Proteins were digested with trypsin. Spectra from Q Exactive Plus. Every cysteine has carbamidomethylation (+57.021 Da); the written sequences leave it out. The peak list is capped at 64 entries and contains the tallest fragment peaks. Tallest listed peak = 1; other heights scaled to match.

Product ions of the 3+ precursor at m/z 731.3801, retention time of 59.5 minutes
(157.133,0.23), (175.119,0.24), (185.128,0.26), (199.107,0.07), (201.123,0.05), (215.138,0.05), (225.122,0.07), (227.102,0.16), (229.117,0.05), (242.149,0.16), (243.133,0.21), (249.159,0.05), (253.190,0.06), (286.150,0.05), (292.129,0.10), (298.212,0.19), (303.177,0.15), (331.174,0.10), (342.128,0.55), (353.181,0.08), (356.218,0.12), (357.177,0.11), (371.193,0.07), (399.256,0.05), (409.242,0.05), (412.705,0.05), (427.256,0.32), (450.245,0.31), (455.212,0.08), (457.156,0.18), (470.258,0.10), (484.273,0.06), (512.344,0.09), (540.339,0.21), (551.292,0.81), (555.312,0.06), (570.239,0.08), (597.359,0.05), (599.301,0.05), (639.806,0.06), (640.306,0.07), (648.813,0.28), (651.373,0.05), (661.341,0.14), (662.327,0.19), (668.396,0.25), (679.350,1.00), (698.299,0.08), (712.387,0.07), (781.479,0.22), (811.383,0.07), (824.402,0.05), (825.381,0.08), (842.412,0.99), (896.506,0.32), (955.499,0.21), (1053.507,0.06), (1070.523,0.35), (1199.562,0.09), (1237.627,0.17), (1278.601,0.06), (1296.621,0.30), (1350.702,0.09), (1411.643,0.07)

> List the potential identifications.
ALLELQLDPEDLYQTFQR
How sure: 99%
Next best: none

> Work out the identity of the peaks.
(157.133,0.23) a2, (175.119,0.24) y1, (185.128,0.26) b2, (199.107,0.07) PE-CO internal, (201.123,0.05) LD-CO internal, (215.138,0.05) LE-CO internal, (225.122,0.07) LE-H2O internal, (227.102,0.16) PE internal, (229.117,0.05) LD internal, (242.149,0.16) LQ internal, (243.133,0.21) LE internal, (249.159,0.05) ?, (253.190,0.06) ?, (286.150,0.05) y2-NH3, (292.129,0.10) YQ internal, (298.212,0.19) b3, (303.177,0.15) y2, (331.174,0.10) y5-H2O 2+, (342.128,0.55) DPE internal, (353.181,0.08) ELQ-H2O internal, (356.218,0.12) LLE internal, (357.177,0.11) QLD internal, (371.193,0.07) ELQ internal, (399.256,0.05) a4, (409.242,0.05) b4-H2O, (412.705,0.05) y6-H2O 2+, (427.256,0.32) b4, (450.245,0.31) y3, (455.212,0.08) LDPE internal, (457.156,0.18) DPED internal, (470.258,0.10) LQLD internal, (484.273,0.06) LELQ internal, (512.344,0.09) a5, (540.339,0.21) b5, (551.292,0.81) y4, (555.312,0.06) ?, (570.239,0.08) ?, (597.359,0.05) ?, (599.301,0.05) ?, (639.806,0.06) y10-H2O 2+, (640.306,0.07) y10-H2O 2+ isotope, (648.813,0.28) y10 2+, (651.373,0.05) b6-NH3, (661.341,0.14) y5-H2O, (662.327,0.19) y5-NH3, (668.396,0.25) b6, (679.350,1.00) y5, (698.299,0.08) ?, (712.387,0.07) ?, (781.479,0.22) b7, (811.383,0.07) ?, (824.402,0.05) y6-H2O, (825.381,0.08) y6-NH3, (842.412,0.99) y6, (896.506,0.32) b8, (955.499,0.21) y7, (1053.507,0.06) ?, (1070.523,0.35) y8, (1199.562,0.09) y9, (1237.627,0.17) b11, (1278.601,0.06) y10-H2O, (1296.621,0.30) y10, (1350.702,0.09) b12, (1411.643,0.07) y11

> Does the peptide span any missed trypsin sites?
Zero.

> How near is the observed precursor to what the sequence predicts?
Calculated m/z: 731.3793; error: +1.1 ppm.